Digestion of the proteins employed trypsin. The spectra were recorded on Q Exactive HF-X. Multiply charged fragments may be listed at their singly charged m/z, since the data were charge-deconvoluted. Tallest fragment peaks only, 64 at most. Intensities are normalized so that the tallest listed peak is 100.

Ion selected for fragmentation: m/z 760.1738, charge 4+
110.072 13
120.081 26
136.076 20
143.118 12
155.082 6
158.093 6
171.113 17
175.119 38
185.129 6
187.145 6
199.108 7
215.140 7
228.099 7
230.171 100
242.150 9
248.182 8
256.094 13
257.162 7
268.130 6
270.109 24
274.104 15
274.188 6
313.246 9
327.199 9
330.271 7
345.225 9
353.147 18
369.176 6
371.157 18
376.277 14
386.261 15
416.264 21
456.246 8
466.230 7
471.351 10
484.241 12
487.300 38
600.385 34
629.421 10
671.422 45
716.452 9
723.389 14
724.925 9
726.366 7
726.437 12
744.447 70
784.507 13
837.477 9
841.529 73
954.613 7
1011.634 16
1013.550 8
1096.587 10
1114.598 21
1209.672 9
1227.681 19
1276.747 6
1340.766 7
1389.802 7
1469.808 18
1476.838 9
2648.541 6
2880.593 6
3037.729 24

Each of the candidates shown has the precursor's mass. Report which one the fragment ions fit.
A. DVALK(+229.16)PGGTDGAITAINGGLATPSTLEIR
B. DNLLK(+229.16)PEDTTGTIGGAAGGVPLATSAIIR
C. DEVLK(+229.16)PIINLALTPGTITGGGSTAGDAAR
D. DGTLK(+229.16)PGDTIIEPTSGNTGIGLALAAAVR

D, DGTLK(+229.16)PGDTIIEPTSGNTGIGLALAAAVR. Matched fragment ions of the b and y series: 1 for A, 2 for B, 1 for C and 18 for D.

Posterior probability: 99%
Identified fragments:
143.12  int GI-CO
155.08  int PG
158.09  y_1-NH3
171.11  int GI
175.12  y_1
185.13  int LA
187.15  int TL-CO
199.11  int PT
215.14  int TL
230.17  intact tag
242.15  int GLA
256.09  b_3-H2O
257.16  y_2-NH3
270.11  int PGD
274.10  b_3
274.19  y_2
345.23  y_3
369.18  b_4-H2O
371.16  int PGDT
416.26  y_4
471.35  int LK(+229.16)
484.24  int PGDTI
487.30  y_5
600.39  y_6
629.42  int GTLK(+229.16)
671.42  y_7
716.45  a_5
726.44  b_5-H2O
744.45  b_5
784.51  y_8
841.53  y_9
954.61  y_10
1011.63  y_11
1013.55  b_8
1096.59  b_9-H2O
1114.60  b_9
1209.67  b_10-H2O
1227.68  b_10
1340.77  b_11
1469.81  b_12